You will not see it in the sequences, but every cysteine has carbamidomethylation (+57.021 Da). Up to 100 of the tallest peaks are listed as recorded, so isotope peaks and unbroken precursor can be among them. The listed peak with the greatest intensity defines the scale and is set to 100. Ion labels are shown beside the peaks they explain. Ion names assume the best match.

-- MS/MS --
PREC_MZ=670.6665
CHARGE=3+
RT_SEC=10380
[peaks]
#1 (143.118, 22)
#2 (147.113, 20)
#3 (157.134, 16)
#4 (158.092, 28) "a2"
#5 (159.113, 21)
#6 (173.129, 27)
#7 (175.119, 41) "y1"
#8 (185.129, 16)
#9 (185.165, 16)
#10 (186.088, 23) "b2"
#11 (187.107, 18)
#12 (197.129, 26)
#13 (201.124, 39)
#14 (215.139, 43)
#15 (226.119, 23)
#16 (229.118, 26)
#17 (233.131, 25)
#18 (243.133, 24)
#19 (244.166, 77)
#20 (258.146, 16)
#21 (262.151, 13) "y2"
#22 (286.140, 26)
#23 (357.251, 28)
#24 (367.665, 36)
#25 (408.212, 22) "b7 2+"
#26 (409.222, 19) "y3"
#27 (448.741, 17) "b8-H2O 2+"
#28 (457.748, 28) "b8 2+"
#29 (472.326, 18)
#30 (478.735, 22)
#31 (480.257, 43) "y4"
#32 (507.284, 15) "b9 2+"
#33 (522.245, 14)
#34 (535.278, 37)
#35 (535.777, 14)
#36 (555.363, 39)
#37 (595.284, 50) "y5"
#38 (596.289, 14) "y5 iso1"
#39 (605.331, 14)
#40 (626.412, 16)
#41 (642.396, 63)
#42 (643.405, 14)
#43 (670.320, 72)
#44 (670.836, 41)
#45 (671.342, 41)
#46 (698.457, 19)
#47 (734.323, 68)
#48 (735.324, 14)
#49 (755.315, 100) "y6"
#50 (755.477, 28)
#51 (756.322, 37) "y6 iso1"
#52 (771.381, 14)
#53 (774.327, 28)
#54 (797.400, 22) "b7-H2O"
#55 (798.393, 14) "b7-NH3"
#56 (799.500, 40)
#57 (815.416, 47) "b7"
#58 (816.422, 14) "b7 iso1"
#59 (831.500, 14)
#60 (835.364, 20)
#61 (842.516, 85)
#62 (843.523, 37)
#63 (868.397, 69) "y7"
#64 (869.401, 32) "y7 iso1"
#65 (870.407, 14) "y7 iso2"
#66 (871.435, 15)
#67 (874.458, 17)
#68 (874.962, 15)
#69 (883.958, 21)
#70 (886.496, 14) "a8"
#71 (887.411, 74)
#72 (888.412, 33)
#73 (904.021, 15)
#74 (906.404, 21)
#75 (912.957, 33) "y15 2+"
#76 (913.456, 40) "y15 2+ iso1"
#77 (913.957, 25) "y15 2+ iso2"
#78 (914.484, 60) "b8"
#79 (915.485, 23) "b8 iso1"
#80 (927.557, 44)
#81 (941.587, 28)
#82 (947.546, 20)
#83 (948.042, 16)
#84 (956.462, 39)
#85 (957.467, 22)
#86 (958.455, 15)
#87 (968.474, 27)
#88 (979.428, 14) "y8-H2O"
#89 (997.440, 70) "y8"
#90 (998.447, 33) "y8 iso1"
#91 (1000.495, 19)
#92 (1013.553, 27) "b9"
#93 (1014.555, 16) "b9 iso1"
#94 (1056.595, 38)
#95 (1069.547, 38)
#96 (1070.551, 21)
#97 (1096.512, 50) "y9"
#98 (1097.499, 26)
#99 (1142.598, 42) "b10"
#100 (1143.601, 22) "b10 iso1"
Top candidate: NAFRPQTVVELCDAFSR, probability 0.99
Explained intensity: 38%
Backbone bonds with an ion: 11 of 16
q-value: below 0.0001
Observed mass: 2008.978 Da
Likely co-fragmented peptide: ELRPGSCVGLVSISPGILR [z=3] - 243.133 [b2], 555.363 [y5], 642.396 [y6], 755.477 [y7], 842.516 [y8], 956.462 [b9], 1069.547 [b10]

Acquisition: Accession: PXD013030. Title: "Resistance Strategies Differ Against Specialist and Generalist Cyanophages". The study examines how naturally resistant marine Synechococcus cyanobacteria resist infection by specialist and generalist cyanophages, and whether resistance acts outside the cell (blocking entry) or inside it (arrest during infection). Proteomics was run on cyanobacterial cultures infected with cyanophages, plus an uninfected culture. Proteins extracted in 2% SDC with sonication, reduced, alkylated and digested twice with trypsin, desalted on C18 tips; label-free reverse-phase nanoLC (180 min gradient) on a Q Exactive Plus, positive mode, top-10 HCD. Conditions of this sample: organism: Synechococcus; treatment: cyanophage infection. Digestion was done with trypsin. The experiment used HCD for fragmentation.